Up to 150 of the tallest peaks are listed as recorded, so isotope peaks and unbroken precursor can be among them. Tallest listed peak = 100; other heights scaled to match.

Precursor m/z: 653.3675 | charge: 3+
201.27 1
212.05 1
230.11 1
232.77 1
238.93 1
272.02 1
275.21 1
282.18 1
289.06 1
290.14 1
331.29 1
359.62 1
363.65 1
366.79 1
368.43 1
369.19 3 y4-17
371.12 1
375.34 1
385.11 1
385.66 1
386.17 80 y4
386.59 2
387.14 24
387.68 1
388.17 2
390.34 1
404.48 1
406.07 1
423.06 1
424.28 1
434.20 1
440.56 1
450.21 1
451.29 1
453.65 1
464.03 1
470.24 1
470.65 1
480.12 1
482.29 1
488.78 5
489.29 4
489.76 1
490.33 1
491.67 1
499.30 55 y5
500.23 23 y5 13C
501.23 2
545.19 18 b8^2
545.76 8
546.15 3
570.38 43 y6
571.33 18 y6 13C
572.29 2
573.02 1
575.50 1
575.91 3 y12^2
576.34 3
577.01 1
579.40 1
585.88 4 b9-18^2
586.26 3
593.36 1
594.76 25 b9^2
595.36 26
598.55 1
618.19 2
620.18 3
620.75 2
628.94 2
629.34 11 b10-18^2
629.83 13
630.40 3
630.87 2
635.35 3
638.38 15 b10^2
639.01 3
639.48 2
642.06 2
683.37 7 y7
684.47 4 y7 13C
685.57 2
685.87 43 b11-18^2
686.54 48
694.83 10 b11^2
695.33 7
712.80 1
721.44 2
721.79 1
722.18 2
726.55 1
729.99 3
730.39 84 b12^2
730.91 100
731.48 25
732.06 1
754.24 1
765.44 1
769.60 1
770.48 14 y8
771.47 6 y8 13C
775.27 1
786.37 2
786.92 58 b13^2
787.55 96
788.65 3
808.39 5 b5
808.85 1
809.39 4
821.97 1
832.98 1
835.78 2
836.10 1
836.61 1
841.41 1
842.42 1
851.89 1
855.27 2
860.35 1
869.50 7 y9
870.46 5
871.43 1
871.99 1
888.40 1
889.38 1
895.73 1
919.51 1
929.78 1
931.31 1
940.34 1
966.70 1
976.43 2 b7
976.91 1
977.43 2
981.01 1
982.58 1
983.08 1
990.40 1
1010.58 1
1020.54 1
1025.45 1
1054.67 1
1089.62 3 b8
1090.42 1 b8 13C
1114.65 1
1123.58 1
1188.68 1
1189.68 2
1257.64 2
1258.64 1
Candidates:
1. (+304.21)-ETDGTPALVSLALPGGR [99%]
PTMs: a TMTpro tag on the N-terminus | Formula: C79[13C]7H145N21[15N]2O28 | Calculated mass: 1957.0805 Da | Precursor error: +0.1 ppm | Cleavages seen: 8 of 16 | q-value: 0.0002 | Protein match: glycogen phosphorylase (KY5_5584, A0A291QG66) | Protein positions: 196-212 | Observed mass: 1957.081 Da | Residues the ladder does not order: E1-T5, P6-A7, P14-R17

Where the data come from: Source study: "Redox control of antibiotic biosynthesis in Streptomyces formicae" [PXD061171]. The sample was sourced from Streptomyces formicae. Experimental condition: material: whole-cell biomass; medium: SFM agar; time: 5 days growth. The digest was prepared with trypsin. The peptide ions were fragmented by CID; the mass spectrometer was Orbitrap Eclipse. Fragments were measured at unit resolution, so match them within 0.5 m/z.